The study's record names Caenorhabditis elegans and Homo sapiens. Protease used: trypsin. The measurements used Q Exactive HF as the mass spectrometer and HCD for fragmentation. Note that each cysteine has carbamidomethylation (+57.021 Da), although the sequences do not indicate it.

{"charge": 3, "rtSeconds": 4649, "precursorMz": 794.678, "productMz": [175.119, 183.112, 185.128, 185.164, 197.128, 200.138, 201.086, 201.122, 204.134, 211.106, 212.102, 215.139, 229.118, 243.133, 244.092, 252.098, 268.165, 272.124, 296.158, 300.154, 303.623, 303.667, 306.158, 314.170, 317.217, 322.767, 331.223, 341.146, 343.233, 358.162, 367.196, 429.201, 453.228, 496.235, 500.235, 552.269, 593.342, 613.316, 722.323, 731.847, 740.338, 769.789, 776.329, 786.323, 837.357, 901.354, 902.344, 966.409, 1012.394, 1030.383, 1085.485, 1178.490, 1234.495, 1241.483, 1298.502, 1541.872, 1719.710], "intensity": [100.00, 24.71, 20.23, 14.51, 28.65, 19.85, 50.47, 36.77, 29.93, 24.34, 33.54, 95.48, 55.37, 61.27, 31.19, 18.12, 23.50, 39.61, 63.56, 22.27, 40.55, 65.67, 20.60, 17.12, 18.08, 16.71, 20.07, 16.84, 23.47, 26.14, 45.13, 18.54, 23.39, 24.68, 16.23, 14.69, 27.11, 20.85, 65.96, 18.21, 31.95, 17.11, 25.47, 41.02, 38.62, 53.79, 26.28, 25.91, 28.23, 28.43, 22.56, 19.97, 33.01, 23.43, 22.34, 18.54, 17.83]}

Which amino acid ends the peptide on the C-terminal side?
Residue: arginine (R).

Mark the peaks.
y(1) at 175.119; y(2) at 306.158; y(3) at 453.228; y(6) at 786.323; y(7) at 901.354; y(8) at 1030.383; y(10) at 1241.483; y(11) at 1298.502; b(2) at 243.133; b(3) at 314.170; b(6) at 613.316; y(6)-CH4SO at 722.323; y(7)-CH4SO at 837.357; y(8)-H2O at 1012.394; b(3)-H2O at 296.158; b(4)-H2O at 367.196; b(5)-H2O at 496.235; a(2) at 215.139; internal-AAE at 272.124; internal-AEV at 300.154; internal-PNE at 341.146; internal-EVE at 358.162

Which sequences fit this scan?
ELAAEVEVQDGPNEDGEM(+15.99)FMR
Conf.: 0.98
Also possible: -

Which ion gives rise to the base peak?
m/z 175.119 is labelled y(1), which refers to the last residue (R), charge 1+.